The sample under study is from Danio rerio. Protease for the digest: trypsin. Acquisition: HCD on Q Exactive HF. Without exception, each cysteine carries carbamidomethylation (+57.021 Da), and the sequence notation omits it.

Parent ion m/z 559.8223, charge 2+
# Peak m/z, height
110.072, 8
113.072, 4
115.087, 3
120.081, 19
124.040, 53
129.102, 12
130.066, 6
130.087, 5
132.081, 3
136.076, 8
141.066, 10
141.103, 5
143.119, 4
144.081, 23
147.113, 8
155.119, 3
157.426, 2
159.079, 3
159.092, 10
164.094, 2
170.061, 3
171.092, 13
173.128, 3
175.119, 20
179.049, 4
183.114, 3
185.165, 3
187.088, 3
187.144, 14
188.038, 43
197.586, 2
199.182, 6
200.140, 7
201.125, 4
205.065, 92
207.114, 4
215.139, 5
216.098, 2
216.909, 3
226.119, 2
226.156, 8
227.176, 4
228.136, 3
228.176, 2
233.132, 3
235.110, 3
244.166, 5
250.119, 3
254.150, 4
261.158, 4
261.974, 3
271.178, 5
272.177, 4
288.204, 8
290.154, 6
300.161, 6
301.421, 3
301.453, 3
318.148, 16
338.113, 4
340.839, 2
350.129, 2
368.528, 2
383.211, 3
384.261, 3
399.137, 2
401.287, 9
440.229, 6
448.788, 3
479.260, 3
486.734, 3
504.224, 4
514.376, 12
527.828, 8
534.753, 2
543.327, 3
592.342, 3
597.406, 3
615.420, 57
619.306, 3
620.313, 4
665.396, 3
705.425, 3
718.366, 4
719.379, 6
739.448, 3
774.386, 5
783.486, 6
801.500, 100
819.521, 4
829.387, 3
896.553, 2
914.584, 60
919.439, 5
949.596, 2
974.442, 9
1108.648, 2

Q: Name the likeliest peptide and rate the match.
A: GM(ox)IWTIILR, probability 99%

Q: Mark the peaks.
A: 141.066 (b2-CH4SO) | 159.092 (immonium W) | 175.119 (y1) | 187.144 (int TI-CO) | 199.182 (int II-CO) | 205.065 (b2) | 215.139 (int TI) | 227.176 (int II) | 254.150 (b3-CH4SO) | 271.178 (y2-NH3) | 288.204 (y2) | 290.154 (a3) | 318.148 (b3) | 384.261 (y3-NH3) | 401.287 (y3) | 440.229 (b4-CH4SO) | 448.788 (y7-H2O++) | 504.224 (b4) | 514.376 (y4) | 527.828 (precursor-CH4SO++) | 597.406 (y5-H2O) | 615.420 (y5) | 718.366 (b6) | 783.486 (y6-H2O) | 801.500 (y6) | 914.584 (y7)